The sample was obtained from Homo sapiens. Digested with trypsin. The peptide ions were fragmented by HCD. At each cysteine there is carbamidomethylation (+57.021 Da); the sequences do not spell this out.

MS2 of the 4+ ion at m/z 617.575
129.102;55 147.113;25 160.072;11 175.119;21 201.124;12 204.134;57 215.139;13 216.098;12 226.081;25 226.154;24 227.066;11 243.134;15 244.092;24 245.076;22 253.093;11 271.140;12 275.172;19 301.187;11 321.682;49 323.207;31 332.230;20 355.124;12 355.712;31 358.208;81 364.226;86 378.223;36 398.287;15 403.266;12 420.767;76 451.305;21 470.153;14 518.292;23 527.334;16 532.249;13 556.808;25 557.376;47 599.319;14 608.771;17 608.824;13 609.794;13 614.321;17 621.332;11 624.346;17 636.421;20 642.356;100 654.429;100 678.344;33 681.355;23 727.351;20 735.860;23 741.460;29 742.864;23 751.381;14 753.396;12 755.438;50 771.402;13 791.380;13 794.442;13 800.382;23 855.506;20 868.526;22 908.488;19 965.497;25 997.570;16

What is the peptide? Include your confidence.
{"RLKEDILENEDEQNSPPKKGK": 0.99}

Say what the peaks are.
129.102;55[y1-H2O] 147.113;25[y1] 160.072;11[?] 175.119;21[?] 201.124;12[?] 204.134;57[y2] 215.139;13[int LE-CO] 216.098;12[int EN-CO] 226.081;25[int EN-H2O] 226.154;24[int PK] 227.066;11[int ED-H2O] 243.134;15[int LE] 244.092;24[int EN] 245.076;22[int ED] 253.093;11[?] 271.140;12[?] 275.172;19[?] 301.187;11[?] 321.682;49[b5²⁺] 323.207;31[int PPK] 332.230;20[y3] 355.124;12[?] 355.712;31[?] 358.208;81[?] 364.226;86[?] 378.223;36[b6²⁺] 398.287;15[b3] 403.266;12[?] 420.767;76[?] 451.305;21[int PPKK] 470.153;14[?] 518.292;23[?] 527.334;16[b4] 532.249;13[?] 556.808;25[y10²⁺] 557.376;47[y5] 599.319;14[?] 608.771;17[?] 608.824;13[?] 609.794;13[?] 614.321;17[y11²⁺] 621.332;11[?] 624.346;17[b5-H2O] 636.421;20[?] 642.356;100[b5] 654.429;100[y6] 678.344;33[b11²⁺] 681.355;23[?] 727.351;20[y13-NH3²⁺] 735.860;23[y13²⁺] 741.460;29[y7] 742.864;23[b12²⁺] 751.381;14[?] 753.396;12[?] 755.438;50[b6] 771.402;13[?] 791.380;13[y14-H2O²⁺] 794.442;13[?] 800.382;23[y14²⁺] 855.506;20[y8] 868.526;22[b7] 908.488;19[?] 965.497;25[?] 997.570;16[b8]

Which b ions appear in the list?
b3, b4, b5, b6, b7, b8, b11 and b12.

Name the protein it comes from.
Sister chromatid cohesion protein PDS5 homolog B (PDS5B, Q9NTI5), residues 1269 to 1289.